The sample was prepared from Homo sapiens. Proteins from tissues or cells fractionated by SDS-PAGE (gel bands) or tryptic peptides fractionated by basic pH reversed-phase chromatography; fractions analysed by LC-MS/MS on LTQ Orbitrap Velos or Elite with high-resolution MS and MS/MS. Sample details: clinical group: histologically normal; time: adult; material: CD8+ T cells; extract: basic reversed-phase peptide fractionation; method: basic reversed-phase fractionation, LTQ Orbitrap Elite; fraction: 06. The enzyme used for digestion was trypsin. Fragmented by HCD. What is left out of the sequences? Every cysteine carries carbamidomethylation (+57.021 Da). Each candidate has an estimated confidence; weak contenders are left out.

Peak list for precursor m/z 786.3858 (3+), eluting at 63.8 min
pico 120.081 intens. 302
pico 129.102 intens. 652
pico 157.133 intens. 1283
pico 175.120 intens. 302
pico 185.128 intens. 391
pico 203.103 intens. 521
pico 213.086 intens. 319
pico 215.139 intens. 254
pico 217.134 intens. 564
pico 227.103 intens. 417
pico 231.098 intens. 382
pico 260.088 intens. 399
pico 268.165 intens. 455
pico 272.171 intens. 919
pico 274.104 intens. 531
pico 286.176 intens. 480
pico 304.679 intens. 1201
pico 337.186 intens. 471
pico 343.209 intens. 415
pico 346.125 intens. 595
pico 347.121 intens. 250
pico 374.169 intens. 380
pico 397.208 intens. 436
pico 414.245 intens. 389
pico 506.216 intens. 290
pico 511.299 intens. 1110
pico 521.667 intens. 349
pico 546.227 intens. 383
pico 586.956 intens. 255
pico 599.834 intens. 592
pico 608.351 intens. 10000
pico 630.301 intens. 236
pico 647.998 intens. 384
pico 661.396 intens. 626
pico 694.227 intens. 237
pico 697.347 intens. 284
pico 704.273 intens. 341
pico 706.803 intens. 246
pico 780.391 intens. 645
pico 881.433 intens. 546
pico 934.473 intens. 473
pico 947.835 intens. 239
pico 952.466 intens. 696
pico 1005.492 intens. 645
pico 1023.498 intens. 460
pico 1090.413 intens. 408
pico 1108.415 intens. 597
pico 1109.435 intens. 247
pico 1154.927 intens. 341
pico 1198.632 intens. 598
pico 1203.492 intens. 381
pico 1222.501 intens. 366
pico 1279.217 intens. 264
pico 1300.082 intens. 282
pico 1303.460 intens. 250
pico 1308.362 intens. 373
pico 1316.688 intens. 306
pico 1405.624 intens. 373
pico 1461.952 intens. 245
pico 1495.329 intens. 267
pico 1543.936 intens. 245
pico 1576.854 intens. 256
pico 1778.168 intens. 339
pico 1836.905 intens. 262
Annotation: 175.120 [y1] | 272.171 [y2] | 343.209 [y3] | 414.245 [y4] | 511.299 [y5] | 608.351 [y6] | 304.679 [y6++] | 780.391 [y8] | 185.128 [b2] | 286.176 [b3] | 934.473 [y10-H2O] | 268.165 [b3-H2O] | 397.208 [b4-H2O] | 157.133 [a2] | 203.103 [int(TE-CO)] | 213.086 [int(DP)] | 215.139 [int(LT)] | 231.098 [int(TE)] | 260.088 [int(SGD)] | 274.104 [int(TGD)] | 337.186 [int(PPAA)] | 346.125 [int(TED)] | 347.121 [int(SSGD)]
Suggested sequence: ALTEDTMSSGDLLAATGDPPAAPR (fairly confident, 90%)
Modified residues: none | Theoretical neutral mass: 2356.1217 Da | Source protein: Regulator of G-protein signaling 3 (RGS3, P49796) | Protein positions: 828-851 | Species: Homo sapiens | Order not shown by the fragments: A1-L2, E4-T16, G17-D18